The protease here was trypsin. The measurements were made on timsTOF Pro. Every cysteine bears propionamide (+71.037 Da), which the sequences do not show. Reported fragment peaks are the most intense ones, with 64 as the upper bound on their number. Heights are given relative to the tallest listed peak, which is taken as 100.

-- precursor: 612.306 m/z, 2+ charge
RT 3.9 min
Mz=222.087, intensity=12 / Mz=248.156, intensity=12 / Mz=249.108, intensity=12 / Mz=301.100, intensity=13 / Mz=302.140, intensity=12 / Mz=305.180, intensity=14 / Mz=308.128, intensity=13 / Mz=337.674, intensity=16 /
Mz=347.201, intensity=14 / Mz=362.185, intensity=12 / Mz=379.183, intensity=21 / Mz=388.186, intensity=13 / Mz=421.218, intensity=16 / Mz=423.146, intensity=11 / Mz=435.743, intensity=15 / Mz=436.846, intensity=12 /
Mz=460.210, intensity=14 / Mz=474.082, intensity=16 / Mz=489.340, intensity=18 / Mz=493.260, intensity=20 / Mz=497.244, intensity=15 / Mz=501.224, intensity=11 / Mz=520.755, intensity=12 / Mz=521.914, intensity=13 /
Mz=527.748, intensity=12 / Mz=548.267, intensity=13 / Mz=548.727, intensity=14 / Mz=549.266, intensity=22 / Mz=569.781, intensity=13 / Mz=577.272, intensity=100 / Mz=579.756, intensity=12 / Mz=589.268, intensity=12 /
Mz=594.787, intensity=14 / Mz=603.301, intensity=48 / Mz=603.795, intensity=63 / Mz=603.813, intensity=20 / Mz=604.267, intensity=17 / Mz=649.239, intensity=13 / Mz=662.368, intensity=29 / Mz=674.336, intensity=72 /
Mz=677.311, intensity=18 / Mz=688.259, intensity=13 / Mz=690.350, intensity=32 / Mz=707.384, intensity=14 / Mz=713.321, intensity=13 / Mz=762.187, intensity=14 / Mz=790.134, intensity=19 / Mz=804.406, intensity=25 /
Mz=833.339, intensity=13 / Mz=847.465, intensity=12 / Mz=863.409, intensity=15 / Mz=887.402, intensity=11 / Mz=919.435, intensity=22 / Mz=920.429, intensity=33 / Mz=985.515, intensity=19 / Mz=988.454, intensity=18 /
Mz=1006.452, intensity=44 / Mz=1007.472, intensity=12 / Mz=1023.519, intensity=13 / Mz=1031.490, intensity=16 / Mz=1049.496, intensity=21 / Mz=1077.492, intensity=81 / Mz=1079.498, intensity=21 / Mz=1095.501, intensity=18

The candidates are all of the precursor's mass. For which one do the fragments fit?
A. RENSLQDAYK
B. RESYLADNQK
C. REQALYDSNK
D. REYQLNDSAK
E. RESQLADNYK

(D)
b and y ions with a match: 1 for A, 1 for B, 1 for C, 8 for D and 2 for E.

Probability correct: 0.98
Assigned peaks: b4 577.272; b9 1077.492; precursor-NH3 2+ 603.795; precursor-H2O 2+ 603.301; b8 1006.452; y8-H2O 920.429; b5 690.350; b6 804.406; b7 919.435; y9-H2O 1049.496; b8-H2O 988.454; a3 421.218; y3 305.180; b7 2+ 460.210